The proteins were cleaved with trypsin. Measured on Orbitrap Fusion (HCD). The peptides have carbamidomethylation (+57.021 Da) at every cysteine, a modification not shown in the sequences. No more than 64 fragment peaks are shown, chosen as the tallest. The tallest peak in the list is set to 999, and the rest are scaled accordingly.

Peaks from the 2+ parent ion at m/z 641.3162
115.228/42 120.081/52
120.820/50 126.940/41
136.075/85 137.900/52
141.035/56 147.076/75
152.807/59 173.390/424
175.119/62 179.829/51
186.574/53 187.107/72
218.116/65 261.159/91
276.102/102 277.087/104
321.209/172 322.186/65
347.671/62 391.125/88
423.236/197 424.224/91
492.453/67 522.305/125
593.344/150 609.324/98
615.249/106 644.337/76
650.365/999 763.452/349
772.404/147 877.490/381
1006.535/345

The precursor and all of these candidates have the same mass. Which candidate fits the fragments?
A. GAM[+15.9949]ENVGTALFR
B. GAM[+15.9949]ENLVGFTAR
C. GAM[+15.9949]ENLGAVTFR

Option C.

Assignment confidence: 0.99
Labelled peaks: y(1)+ (175.119); y(2)+ (322.186); y(3)+ (423.236); y(4)+ (522.305); y(5)+ (593.344); y(6)+ (650.365); y(7)+ (763.452); y(8)+ (877.490); y(9)+ (1006.535); b(3)+ (276.102); b(6)-NH3+ (615.249); precursor-CH4SO++ (609.324); int(M[+15.9949]E) (277.087); F immonium (120.081)